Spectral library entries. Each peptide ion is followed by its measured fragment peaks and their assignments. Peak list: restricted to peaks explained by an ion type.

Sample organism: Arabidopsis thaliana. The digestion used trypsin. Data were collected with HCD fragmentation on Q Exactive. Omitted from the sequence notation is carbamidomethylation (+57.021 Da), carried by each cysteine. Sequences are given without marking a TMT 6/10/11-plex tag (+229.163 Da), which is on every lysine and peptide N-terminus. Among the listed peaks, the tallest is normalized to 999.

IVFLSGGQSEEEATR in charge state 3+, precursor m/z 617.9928
(115.049 105) GG internal
(120.080 390) immonium F
(145.060 102) SG internal
(158.092 61) y(1)-NH3
(175.118 270) y(1)
(186.087 95) GQ internal
(189.087 50) SE-CO internal
(199.071 77) SE-H2O internal
(202.082 66) SGG internal
(217.081 74) SE internal
(230.169 369) tag ion
(243.108 48) GGQ internal
(259.139 58) y(2)-NH3
(276.164 98) y(2)
(315.258 146) a(1)
(330.180 59) y(3)-NH3
(343.252 318) b(1)
(347.202 196) y(3)
(414.324 57) a(2)
(442.321 671) b(2)
(476.245 154) y(4)
(561.391 108) a(3)
(587.279 54) y(5)-H2O
(589.388 999) b(3)
(605.282 264) y(5)
(674.477 53) a(4)
(702.471 396) b(4)
(716.323 66) y(6)-H2O
(734.328 215) y(6)
(789.506 124) b(5)
(803.357 54) y(7)-H2O
(821.359 497) y(7)
(828.504 55) b(6)-H2O
(846.531 70) b(6)
(903.548 80) b(7)
(932.398 59) y(8)-NH3
(949.431 55) y(8)
(1006.448 62) y(9)
(1150.494 82) y(11)
Confidence: 0.99